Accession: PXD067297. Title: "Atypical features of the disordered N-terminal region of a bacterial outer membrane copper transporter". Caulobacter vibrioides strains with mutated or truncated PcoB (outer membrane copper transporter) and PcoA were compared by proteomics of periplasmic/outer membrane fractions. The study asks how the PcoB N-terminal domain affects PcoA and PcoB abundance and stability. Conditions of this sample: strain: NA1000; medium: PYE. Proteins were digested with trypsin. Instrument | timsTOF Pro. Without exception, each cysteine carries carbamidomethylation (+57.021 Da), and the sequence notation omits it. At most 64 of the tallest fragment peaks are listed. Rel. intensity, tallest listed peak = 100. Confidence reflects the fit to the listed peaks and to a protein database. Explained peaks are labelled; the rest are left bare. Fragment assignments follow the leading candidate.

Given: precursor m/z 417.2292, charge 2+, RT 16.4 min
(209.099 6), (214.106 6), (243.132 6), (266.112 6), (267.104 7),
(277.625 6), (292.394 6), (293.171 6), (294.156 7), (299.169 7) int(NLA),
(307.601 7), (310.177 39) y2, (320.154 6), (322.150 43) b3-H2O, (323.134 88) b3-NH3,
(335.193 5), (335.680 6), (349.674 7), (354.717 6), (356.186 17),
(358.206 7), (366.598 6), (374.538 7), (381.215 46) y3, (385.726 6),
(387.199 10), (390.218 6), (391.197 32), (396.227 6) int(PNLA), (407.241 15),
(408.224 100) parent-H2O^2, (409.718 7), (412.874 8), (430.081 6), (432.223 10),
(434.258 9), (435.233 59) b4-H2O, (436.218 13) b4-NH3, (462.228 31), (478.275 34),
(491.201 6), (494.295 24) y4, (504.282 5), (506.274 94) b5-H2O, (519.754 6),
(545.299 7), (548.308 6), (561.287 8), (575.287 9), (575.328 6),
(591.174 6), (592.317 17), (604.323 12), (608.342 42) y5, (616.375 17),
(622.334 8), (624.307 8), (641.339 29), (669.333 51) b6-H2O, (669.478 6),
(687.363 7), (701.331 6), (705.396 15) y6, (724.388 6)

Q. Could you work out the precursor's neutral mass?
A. By the relation M = (m/z − 1.00728) × 2, M is 832.444 Da.

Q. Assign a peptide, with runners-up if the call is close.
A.
1. QPNLAYK 0.99

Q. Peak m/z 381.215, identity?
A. At m/z 381.215 the ion is y3, which denotes the last 3 residues (AYK), charge 1+.

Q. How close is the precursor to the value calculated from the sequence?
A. The calculated m/z equals 417.2294; accordingly, the error equals -0.5 ppm.